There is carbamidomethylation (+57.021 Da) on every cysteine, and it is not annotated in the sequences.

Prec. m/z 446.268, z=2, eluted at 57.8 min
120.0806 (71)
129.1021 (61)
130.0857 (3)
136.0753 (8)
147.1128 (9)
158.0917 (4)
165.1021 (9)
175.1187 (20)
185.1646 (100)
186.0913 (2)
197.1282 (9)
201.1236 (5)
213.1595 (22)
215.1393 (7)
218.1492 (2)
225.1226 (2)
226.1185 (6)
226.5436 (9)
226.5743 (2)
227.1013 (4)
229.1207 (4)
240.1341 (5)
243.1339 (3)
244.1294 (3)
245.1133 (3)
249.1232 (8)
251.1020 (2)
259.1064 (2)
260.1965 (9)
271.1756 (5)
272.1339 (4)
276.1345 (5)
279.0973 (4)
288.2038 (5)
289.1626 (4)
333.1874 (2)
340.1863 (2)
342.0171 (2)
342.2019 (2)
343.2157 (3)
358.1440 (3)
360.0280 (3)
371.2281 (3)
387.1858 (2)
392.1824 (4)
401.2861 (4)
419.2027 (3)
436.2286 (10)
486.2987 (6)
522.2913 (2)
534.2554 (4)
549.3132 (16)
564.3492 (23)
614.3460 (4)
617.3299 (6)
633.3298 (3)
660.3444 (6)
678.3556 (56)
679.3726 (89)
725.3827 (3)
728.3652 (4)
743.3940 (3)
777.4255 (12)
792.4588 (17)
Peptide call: VIDYILR
Reliability: near certain
Modified residues: none; Calculated monoisotopic mass: 890.5226 Da; Bonds covered: 6 of 6; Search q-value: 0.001; Protein match: CRISPR-associated protein, Cmr2 family (Ferpe_1536, H9UDL1); Residues: 766-772; Precursor neutral mass: 890.521 Da
Peaks accounted for: 136.0753: imm. Y; 158.0917: y1-NH3; 175.1187: y1; 185.1646: a2; 213.1595: b2; 251.1020: internal DY-CO; 271.1756: y2-NH3; 279.0973: internal DY; 288.2038: y2; 392.1824: internal IDY; 401.2861: y3; 564.3492: y4; 679.3726: y5; 792.4588: y6
Looks chimeric with: LVELFNR, charge 2, m/z 445.76; its peaks: 289.1626: y2; 342.2019: b3; 436.2286: y3; 549.3132: y4; 678.3556: y5; 777.4255: y6

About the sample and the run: Sample species: Fervidobacterium pennivorans DSM 9078. Sample details: strain: DSM 9078; genome: CP003260. Digestion was done with trypsin. Acquisition was done on Orbitrap Exploris 480.